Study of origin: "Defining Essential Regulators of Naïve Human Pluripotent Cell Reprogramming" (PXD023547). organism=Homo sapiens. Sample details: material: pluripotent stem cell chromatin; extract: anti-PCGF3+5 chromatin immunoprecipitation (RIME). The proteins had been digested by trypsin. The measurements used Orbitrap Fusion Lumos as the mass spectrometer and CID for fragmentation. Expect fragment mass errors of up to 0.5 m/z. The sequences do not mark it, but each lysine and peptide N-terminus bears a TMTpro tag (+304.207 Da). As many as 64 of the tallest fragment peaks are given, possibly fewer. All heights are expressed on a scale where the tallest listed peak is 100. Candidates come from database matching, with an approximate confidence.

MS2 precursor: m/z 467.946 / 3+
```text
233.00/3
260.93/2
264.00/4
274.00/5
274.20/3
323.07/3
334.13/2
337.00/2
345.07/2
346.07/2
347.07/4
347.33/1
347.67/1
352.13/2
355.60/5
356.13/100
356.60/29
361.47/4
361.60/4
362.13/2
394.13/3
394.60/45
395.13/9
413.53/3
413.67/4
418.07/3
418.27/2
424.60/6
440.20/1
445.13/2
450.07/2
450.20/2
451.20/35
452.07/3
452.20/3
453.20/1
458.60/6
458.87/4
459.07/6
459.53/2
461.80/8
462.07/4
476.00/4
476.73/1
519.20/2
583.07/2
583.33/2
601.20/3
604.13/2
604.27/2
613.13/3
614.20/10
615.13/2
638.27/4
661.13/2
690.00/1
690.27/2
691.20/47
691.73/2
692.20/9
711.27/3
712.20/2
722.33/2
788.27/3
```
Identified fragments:
y3 2+: 356.13
b5 2+: 394.60
b1: 418.07
y1: 451.20
y1 isotope: 452.07
y2: 614.20
y2 isotope: 615.13
b4: 691.20
y3: 711.27
b5: 788.27
Call: ITGDPYK
Est. probability: 0.98
Formula: C52[13C]14H106N10[15N]4O18
Theoretical neutral mass: 1400.8161 Da
Share of listed intensity explained: 56%
Bonds covered: 4 of 6
Protein: Far upstream element-binding protein 1 (FUBP1, Q96AE4)
Position in protein: 237-243
Organism: Homo sapiens
Precursor neutral mass: 1400.816 Da
Order not shown by the fragments: T2-D4